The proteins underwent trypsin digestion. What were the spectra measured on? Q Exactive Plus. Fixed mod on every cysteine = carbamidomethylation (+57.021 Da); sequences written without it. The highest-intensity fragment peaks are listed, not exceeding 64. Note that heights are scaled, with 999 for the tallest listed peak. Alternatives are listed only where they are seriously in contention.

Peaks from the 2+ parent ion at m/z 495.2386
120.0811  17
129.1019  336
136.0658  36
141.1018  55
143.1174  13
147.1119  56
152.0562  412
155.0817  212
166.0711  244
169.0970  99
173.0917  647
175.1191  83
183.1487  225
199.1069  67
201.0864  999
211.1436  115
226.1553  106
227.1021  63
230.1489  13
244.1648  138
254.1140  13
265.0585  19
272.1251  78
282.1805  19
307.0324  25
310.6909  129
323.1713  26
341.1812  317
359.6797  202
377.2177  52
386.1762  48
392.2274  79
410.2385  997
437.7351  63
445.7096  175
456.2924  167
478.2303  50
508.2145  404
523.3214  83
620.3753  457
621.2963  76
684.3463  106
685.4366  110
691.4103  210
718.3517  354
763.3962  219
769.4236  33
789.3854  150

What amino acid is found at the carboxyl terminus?
Lysine [K].

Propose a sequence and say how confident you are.
AEAPLPS[Phospho]PK
ID confidence: 0.99

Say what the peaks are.
129.10: y1-H2O, 141.10: internal AP-CO, 147.11: y1, 169.10: internal AP, 173.09: a2, 183.15: internal PL-CO, 201.09: b2, 211.14: internal PL, 226.16: y2-H2O, 244.16: y2, 254.11: b3-H2O, 265.06: internal PS[Phospho], 272.13: b3, 282.18: internal APL, 310.69: y6-H3PO4 2+, 359.68: y6 2+, 410.24: y4-H3PO4, 508.21: y4, 523.32: y5-H3PO4, 620.38: y6-H3PO4, 621.30: y5, 691.41: y7-H3PO4, 718.35: y6, 789.39: y7